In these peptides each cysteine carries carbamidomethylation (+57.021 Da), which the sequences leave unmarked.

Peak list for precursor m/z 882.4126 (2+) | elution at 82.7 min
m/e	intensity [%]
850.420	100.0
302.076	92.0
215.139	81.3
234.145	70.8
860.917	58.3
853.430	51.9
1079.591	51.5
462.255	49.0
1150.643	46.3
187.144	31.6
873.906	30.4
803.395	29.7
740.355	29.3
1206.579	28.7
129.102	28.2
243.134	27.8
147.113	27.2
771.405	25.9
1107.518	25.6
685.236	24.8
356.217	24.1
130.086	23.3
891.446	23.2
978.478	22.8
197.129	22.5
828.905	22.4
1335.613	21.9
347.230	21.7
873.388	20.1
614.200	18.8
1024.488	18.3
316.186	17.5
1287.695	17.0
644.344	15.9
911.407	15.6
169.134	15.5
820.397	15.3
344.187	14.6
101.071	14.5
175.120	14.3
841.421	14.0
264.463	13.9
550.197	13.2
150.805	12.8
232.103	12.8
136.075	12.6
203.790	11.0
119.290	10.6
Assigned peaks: 147.113: y1; 234.145: y2; 347.230: y3; 462.255: y4; 740.355: y6; 853.430: y7; 1079.591: y9; 1150.643: y10; 1287.695: y11; 644.344: y11^2; 803.395: y14^2; 614.200: b5; 685.236: b6; 911.407: b8; 1024.488: b9; 129.102: y1-H2O; 130.086: y1-NH3; 771.405: y14-CH4SO^2; 550.197: b5-CH4SO; 850.420: precursor-CH4SO^2; 873.906: precursor-NH3^2; 136.075: imm Y
Peptide call: [Carbamyl]-DNGM[Oxidation]HALIIYDDLSK
Estimated confidence: 0.75
Alternatives: -

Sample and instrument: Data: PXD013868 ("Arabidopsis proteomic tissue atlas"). Sample origin: Arabidopsis thaliana. Atlas of the proteome and phosphoproteome of 30 tissues of Arabidopsis thaliana Col-0, with protein complex profiling by size-exclusion chromatography in leaf, flower and root, and a seed protein chase experiment with cycloheximide or MG132 over 8 to 24 h. Each sample was deeply fractionated offline, so runs are fractions of samples. Experimental condition: strain: Columbia-0; genotype: wild type. The digestion used trypsin. Fragmentation: HCD; instrument: Q Exactive HF.